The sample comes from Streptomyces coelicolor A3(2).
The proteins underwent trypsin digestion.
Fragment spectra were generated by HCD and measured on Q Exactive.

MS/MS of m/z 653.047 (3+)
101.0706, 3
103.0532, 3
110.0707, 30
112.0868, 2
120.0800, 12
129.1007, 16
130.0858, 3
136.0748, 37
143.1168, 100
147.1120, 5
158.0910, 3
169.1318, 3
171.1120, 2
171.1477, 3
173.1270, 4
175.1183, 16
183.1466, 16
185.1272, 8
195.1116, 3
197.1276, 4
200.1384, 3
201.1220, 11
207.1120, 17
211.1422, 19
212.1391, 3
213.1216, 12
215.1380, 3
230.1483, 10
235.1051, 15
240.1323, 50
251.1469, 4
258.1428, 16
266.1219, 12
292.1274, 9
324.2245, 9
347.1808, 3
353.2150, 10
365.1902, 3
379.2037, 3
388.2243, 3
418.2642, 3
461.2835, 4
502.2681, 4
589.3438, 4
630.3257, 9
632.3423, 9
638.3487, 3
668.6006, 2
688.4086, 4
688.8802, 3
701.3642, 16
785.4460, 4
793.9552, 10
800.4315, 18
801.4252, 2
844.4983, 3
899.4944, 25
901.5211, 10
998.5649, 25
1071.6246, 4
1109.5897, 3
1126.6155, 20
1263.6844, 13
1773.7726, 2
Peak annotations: y1 +R (175.1183); y4 +AAA (388.2243); y5 +N (502.2681); y6 +Q (630.3257); y7 +A (701.3642); y8 +V (800.4315); y9 +V (899.4944); y10 +V (998.5649); y11 +Q (1126.6155); y12 +H (1263.6844); y12 2+ (632.3423); y13 2+ +I (688.8802); y15 2+ +PL (793.9552); b1 +(cam)-I (171.1120); b2 +S (258.1428); b14 2+ (785.4460); y1-NH3 (158.0910); y11-NH3 (1109.5897); b2-H2O (240.1323); b3-H2O (353.2150); a1 (143.1168); a2 (230.1483); int SI-CO (173.1270); int IP-CO (183.1466); int SI (201.1220); int IP (211.1422); int IH (251.1469); int HQ (266.1219); int IPL (324.2245); int HQV (365.1902); int IHQ (379.2037); int PLIH (461.2835); int PLIHQ (589.3438); int PLIHQV (688.4086); immonium Q (101.0706); immonium H (110.0707); immonium R-NH3 (112.0868)
Best candidate: (cam)-ISIPLIHQVVVAQNAAAR
How sure: 90%
Next best: none
Mods: carbamidomethylation on the N-terminus
Molecular formula: C87H149N27O24
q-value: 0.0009
Protein: Large ribosomal subunit protein uL4 (rplD, Q9L0D9)
Position in protein: 29-46
Protein's organism: Streptomyces coelicolor
Precursor neutral mass: 1956.119 Da